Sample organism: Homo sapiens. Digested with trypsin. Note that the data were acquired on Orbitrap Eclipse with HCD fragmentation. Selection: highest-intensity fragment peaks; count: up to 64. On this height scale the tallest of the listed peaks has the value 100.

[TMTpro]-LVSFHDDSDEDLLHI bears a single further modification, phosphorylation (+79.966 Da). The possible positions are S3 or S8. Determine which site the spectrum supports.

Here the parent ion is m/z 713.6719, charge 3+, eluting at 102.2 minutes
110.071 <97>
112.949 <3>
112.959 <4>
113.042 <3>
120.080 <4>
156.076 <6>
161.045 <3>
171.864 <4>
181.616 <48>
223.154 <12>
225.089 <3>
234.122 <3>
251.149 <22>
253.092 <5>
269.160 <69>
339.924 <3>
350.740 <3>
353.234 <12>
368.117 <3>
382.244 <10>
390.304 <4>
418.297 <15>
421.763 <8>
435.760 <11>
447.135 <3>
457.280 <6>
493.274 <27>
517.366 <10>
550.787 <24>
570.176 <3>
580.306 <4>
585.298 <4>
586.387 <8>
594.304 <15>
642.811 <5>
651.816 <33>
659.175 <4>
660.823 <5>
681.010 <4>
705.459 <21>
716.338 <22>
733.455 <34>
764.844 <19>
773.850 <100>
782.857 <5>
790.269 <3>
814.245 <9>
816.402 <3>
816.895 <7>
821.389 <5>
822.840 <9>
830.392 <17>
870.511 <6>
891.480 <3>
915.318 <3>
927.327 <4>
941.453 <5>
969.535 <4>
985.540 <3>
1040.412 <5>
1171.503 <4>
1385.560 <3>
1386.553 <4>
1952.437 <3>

Site = S3; peptide = [TMTpro]-LVS[Phospho]FHDDSDEDLLHI. Supporting ion data: y8 at 941.453 and y10 at 1171.503. Fit: S3, not S8.

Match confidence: 99%
Peak labels: 269.160: y2, 382.244: y3, 941.453: y8, 1171.503: y10, 418.297: b1, 517.366: b2, 822.840: b11++, 251.149: y2-H2O, 586.387: b3-H3PO4, 733.455: b4-H3PO4, 870.511: b5-H3PO4, 435.760: b5-H3PO4++, 985.540: b6-H3PO4, 493.274: b6-H3PO4++, 550.787: b7-H3PO4++, 594.304: b8-H3PO4++, 651.816: b9-H3PO4++, 716.338: b10-H3PO4++, 773.850: b11-H3PO4++, 830.392: b12-H3PO4++, 390.304: a1, 681.010: precursor-H3PO4+++, 253.092: int HD, 368.117: int HDD, 447.135: int DSDE, 110.071: imm(H), 120.080: imm(F)